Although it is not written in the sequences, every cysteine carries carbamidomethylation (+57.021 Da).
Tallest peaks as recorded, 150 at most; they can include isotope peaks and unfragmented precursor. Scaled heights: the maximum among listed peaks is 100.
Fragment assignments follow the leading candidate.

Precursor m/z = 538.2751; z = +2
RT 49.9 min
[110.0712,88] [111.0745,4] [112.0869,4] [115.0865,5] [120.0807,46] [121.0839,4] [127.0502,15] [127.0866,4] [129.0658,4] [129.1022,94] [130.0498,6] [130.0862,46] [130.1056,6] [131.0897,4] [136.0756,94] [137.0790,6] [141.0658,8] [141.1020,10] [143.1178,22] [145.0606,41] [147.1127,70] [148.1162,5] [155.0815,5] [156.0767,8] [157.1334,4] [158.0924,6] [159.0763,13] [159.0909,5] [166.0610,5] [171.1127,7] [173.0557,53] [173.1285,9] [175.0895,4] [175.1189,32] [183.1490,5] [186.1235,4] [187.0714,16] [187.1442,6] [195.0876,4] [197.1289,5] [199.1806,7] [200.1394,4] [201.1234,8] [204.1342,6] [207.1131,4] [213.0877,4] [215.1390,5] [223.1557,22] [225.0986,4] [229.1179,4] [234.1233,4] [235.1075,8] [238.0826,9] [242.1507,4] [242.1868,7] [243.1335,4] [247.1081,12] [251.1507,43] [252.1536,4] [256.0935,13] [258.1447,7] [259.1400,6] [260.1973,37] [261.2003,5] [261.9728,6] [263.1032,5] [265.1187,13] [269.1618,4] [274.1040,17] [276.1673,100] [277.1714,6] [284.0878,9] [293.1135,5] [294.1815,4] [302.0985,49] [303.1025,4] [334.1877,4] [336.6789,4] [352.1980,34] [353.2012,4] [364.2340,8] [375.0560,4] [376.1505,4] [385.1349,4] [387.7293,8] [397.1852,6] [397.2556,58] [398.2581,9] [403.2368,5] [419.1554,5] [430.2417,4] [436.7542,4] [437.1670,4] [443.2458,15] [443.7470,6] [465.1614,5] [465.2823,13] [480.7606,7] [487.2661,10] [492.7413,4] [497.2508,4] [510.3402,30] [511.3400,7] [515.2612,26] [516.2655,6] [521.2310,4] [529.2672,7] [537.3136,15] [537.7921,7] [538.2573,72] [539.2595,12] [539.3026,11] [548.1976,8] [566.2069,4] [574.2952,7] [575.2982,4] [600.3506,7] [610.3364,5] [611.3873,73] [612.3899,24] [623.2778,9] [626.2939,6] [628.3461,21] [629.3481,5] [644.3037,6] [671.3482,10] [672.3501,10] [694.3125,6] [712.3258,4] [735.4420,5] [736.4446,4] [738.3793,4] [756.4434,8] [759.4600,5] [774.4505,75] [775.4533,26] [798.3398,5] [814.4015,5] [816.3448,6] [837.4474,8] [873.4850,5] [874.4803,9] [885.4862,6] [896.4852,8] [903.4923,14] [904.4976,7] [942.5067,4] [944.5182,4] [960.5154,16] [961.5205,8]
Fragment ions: 147.1127 -> y1 | 260.1973 -> y2 | 397.2556 -> y3 | 510.3402 -> y4 | 611.3873 -> y5 | 774.4505 -> y6 | 387.7293 -> y6++ | 903.4923 -> y7 | 960.5154 -> y8 | 480.7606 -> y8++ | 173.0557 -> b2 | 302.0985 -> b3 | 465.1614 -> b4 | 566.2069 -> b5 | 816.3448 -> b7 | 129.1022 -> y1-H2O | 130.0862 -> y1-NH3 | 242.1868 -> y2-H2O | 756.4434 -> y6-H2O | 885.4862 -> y7-H2O | 443.2458 -> y7-H2O++ | 942.5067 -> y8-H2O | 284.0878 -> b3-H2O | 548.1976 -> b5-H2O | 798.3398 -> b7-H2O | 145.0606 -> a2 | 274.1040 -> a3 | 437.1670 -> a4 | 529.2672 -> p-H2O++ | 159.0763 -> int GE-CO | 187.0714 -> int GE | 187.1442 -> int TI-CO | 197.1289 -> int TI-H2O | 215.1390 -> int TI | 223.1557 -> int IH-CO | 247.1081 -> int YT-H2O | 251.1507 -> int IH | 265.1187 -> int YT | 293.1135 -> int EY | 334.1877 -> int TIH-H2O | 352.1980 -> int TIH | 364.2340 -> int IHI | 465.2823 -> int TIHI | 515.2612 -> int YTIH | 110.0712 -> imm H | 136.0756 -> imm Y | 111.0745 -> imm H isotope | 130.1056 -> y1-H2O isotope | 131.0897 -> y1-NH3 isotope | 137.0790 -> imm Y isotope | 148.1162 -> y1 isotope | 252.1536 -> int IH isotope | 261.2003 -> y2 isotope | 303.1025 -> b3 isotope | 353.2012 -> int TIH isotope | 398.2581 -> y3 isotope | 443.7470 -> y7-H2O++ isotope | 511.3400 -> y4 isotope | 516.2655 -> int YTIH isotope | 612.3899 -> y5 isotope | 775.4533 -> y6 isotope | 904.4976 -> y7 isotope | 961.5205 -> y8 isotope
Potential peptides: {"N(deam)GEYTIHIK": 0.99}
Modified residues: deamidation on N1 | Molecular formula: C48H74N12O16 | Theoretical neutral mass: 1074.5346 Da | Precursor error: +1.0 ppm | Intensity explained: 63% | Measured neutral mass: 1074.536 Da | Order not shown by the fragments: none

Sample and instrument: Enzyme: trypsin. Mass spectrometer Orbitrap Exploris 480, fragmentation HCD.